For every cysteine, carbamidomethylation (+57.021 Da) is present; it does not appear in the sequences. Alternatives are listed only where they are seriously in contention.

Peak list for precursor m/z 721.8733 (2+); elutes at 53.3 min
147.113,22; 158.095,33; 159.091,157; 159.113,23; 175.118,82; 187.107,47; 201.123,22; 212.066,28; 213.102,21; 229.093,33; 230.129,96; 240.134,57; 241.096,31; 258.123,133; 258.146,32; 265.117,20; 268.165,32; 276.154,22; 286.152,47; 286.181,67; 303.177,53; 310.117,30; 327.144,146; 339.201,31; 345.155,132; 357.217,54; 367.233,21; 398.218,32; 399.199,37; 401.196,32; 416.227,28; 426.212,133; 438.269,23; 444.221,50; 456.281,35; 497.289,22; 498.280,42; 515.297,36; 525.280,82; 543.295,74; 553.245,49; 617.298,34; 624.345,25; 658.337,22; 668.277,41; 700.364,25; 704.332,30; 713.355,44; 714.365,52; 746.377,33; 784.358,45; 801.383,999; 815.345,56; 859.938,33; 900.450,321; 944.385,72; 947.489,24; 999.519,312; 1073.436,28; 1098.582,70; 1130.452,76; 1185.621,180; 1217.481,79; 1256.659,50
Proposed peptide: EKLHLSSPDNFR
Confidence: highly likely
Mods: none; Theoretical neutral mass: 1441.7314 Da; Precursor error: +0.5 ppm; Explained intensity: 10%; Bond coverage: 3 of 11; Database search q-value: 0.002; Species: Homo sapiens; Observed mass: 1441.732 Da
Ion assignments: y1-NH3 = 158.10, y1 = 175.12, b2-H2O = 240.13, b2 = 258.15, b7^2+ = 398.22, precursor-NH3^2+ = 713.36, y10 = 1185.62

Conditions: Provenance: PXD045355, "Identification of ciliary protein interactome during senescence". organism=Homo sapiens. Digested with trypsin. Measured on Q Exactive.